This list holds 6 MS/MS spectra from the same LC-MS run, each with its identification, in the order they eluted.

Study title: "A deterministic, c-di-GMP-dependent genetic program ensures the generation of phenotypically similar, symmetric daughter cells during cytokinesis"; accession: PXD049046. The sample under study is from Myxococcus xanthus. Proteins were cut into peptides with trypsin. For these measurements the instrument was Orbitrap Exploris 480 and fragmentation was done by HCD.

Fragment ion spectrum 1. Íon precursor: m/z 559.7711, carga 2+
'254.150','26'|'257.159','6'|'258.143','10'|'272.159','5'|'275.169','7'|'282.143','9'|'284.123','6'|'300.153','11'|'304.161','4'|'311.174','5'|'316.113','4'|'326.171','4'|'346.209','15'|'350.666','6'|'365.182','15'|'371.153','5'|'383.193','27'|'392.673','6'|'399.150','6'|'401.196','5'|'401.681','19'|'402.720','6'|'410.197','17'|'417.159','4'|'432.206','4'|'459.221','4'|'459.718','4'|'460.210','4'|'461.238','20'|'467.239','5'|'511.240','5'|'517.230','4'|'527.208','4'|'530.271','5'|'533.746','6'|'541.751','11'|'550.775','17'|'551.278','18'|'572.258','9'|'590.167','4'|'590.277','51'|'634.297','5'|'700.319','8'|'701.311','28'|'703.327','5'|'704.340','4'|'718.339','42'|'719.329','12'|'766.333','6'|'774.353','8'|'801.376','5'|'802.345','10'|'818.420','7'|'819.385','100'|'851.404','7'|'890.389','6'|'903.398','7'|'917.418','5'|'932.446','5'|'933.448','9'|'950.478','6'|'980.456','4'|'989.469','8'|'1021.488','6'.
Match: EGITQEDAQK
Confidence: high, 99%
Alternative assignments: none in contention
Modifications: none
Error: +2.2 ppm
Bonds covered: 6 of 9
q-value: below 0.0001
Protein: Inosine-5'-monophosphate dehydrogenase (guaB, A0AAE6G7N4)
Protein positions: 162-171
Order taken from the database: E1-I3, Q9-K10
Annotated peaks:
| m/z | ion |
|---|---|
| 257.159 | y2-H2O |
| 258.143 | y2-NH3 |
| 272.159 | a3 |
| 275.169 | y2 |
| 282.143 | b3-H2O |
| 300.153 | b3 |
| 316.113 | internal EDA |
| 346.209 | y3 |
| 350.666 | y6-H2O++ |
| 383.193 | b4-H2O |
| 401.196 | b4 |
| 401.681 | y7-NH3++ |
| 410.197 | y7++ |
| 461.238 | y4 |
| 550.775 | precursor-H2O++ |
| 551.278 | precursor-H2O++ 13C |
| 572.258 | y5-H2O |
| 590.277 | y5 |
| 700.319 | y6-H2O |
| 701.311 | y6-NH3 |
| 718.339 | y6 |
| 801.376 | y7-H2O |
| 802.345 | y7-NH3 |
| 819.385 | y7 |

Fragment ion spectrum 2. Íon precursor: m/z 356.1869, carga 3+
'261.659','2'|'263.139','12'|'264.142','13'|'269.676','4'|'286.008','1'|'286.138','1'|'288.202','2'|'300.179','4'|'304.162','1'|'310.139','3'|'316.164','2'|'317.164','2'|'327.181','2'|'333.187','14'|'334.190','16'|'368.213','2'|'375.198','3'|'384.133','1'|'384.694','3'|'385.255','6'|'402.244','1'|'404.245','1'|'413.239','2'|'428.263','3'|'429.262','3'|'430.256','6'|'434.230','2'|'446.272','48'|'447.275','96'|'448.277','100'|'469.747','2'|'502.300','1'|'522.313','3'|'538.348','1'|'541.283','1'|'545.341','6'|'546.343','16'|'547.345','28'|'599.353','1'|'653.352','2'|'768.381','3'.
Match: GAAVDMHPLR
Confidence: fairly high, 90%
Alternative assignments: none in contention
Modifications: none
Error: -0.1 ppm
Bonds covered: 7 of 9
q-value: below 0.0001
Protein: Lipoprotein (MXAN_0522, Q1DEY2)
Protein positions: 282-291
Order taken from the database: G1-A2, L9-R10
Annotated peaks:
| m/z | ion |
|---|---|
| 261.659 | y4++ |
| 288.202 | y2 |
| 327.181 | y5++ |
| 384.694 | y6++ |
| 385.255 | y3 |
| 434.230 | y7++ |
| 469.747 | y8++ |
| 522.313 | y4 |
| 653.352 | y5 |
| 768.381 | y6 |

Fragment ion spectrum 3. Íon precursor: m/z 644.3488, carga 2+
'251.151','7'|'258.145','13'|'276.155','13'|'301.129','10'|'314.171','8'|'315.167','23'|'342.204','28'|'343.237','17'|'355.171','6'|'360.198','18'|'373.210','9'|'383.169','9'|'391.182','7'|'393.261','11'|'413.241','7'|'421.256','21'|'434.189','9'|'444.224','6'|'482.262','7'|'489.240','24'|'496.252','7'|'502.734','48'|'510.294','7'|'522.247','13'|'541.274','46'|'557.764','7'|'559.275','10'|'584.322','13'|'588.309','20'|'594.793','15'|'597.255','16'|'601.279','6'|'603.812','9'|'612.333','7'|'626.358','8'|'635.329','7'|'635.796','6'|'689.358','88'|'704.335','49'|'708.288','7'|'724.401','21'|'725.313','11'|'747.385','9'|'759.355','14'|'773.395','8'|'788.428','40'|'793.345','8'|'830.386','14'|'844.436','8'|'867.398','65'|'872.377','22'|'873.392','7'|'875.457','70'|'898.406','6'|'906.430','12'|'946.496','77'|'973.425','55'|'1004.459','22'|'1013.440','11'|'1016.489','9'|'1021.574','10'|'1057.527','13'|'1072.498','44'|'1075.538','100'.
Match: VLEASVTVEGQR
Confidence: high, 99%
Alternative assignments: none in contention
Modifications: none
Error: +0.0 ppm
Bonds covered: 8 of 11
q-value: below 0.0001
Protein: D-aminoacyl-tRNA deacylase (dtd, Q1DDE5)
Protein positions: 8-19
Order taken from the database: V1-L2, G10-R12
Annotated peaks:
| m/z | ion |
|---|---|
| 258.145 | internal ASV |
| 314.171 | internal LEA |
| 342.204 | b3 |
| 360.198 | y3 |
| 413.241 | b4 |
| 482.262 | b5-H2O |
| 489.240 | y4 |
| 588.309 | y5 |
| 689.358 | y6 |
| 788.428 | y7 |
| 875.457 | y8 |
| 946.496 | y9 |
| 1057.527 | y10-H2O |
| 1075.538 | y10 |

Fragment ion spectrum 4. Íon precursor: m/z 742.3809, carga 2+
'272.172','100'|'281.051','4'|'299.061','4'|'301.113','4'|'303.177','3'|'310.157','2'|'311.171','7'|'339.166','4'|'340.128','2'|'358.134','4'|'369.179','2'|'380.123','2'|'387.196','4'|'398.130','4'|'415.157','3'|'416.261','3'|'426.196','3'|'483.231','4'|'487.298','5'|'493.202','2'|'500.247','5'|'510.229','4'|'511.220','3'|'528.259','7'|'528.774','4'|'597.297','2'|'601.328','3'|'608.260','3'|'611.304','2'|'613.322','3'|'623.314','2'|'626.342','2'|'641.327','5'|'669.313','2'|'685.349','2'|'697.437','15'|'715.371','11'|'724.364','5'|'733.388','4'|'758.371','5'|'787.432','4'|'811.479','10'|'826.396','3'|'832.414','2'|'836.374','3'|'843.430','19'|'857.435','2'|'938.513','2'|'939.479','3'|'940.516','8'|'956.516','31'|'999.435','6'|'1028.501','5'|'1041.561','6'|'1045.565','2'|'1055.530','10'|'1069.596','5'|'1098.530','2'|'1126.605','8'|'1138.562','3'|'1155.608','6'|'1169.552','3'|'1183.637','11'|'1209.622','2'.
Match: GDQGGILQNTLDPR
Confidence: high, 99%
Alternative assignments: none in contention
Modifications: none
Error: +3.1 ppm
Bonds covered: 9 of 13
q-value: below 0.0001
Order taken from the database: G1-Q3, T10-L11, P13-R14
Annotated peaks:
| m/z | ion |
|---|---|
| 272.172 | y2 |
| 301.113 | b3 |
| 340.128 | b4-H2O |
| 358.134 | b4 |
| 387.196 | y3 |
| 398.130 | b5-NH3 |
| 415.157 | b5 |
| 510.229 | b6-H2O |
| 601.328 | y5 |
| 623.314 | b7-H2O |
| 641.327 | b7 |
| 715.371 | y6 |
| 826.396 | y7-NH3 |
| 843.430 | y7 |
| 939.479 | y8-NH3 |
| 956.516 | y8 |
| 1069.596 | y9 |
| 1183.637 | y11 |

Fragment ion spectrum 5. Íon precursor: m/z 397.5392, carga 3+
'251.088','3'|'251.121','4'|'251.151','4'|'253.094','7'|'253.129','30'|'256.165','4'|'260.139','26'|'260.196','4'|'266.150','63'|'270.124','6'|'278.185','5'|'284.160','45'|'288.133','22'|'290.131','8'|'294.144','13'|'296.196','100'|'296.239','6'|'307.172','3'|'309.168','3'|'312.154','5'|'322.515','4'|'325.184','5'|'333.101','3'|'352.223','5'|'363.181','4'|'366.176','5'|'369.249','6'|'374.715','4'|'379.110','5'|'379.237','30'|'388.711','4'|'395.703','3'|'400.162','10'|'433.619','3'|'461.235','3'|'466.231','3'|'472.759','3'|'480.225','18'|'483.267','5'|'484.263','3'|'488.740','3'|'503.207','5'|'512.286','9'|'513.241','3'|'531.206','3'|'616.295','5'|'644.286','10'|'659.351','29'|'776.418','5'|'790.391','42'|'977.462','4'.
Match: LTWMFDHLK
Confidence: high, 99%
Alternative assignments: none in contention
Modifications: none
Error: +0.3 ppm
Bonds covered: 5 of 8
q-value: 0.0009
Protein: Glycerol kinase (glpK, Q1CXI5)
Protein positions: 142-150
Order taken from the database: L1-T2, D6-H7, L8-K9
Annotated peaks:
| m/z | ion |
|---|---|
| 260.196 | y2 |
| 395.703 | y6++ |
| 480.225 | y7-NH3++ |
| 488.740 | y7++ |
| 512.286 | y4 |
| 659.351 | y5 |
| 790.391 | y6 |

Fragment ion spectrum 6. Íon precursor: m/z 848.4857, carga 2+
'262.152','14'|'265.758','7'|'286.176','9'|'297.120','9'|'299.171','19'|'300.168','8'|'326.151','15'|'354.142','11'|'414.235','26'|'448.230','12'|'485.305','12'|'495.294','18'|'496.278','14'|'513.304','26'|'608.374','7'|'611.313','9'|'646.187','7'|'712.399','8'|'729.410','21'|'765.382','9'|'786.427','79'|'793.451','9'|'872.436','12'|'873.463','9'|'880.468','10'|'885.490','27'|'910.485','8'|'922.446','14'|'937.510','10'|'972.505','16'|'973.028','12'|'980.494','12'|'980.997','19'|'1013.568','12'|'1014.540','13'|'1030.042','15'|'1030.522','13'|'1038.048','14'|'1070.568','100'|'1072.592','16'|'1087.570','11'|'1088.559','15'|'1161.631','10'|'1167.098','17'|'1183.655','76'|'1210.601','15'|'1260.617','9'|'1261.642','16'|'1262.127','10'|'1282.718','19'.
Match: TLAQVLGQVGPLAWSR
Confidence: fairly high, 90%
Alternative assignments: none in contention
Modifications: none
Error: +5.9 ppm
Bonds covered: 10 of 15
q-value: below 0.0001
Order taken from the database: T1-A3, P11-A13, S15-R16
Annotated peaks:
| m/z | ion |
|---|---|
| 262.152 | y2 |
| 286.176 | b3 |
| 299.171 | internal AQV |
| 414.235 | b4 |
| 448.230 | y3 |
| 485.305 | a5 |
| 495.294 | b5-H2O |
| 496.278 | b5-NH3 |
| 513.304 | b5 |
| 608.374 | b6-H2O |
| 729.410 | y6 |
| 786.427 | y7 |
| 793.451 | b8-H2O |
| 885.490 | y8 |
| 1013.568 | y9 |
| 1070.568 | y10 |
| 1183.655 | y11 |
| 1282.718 | y12 |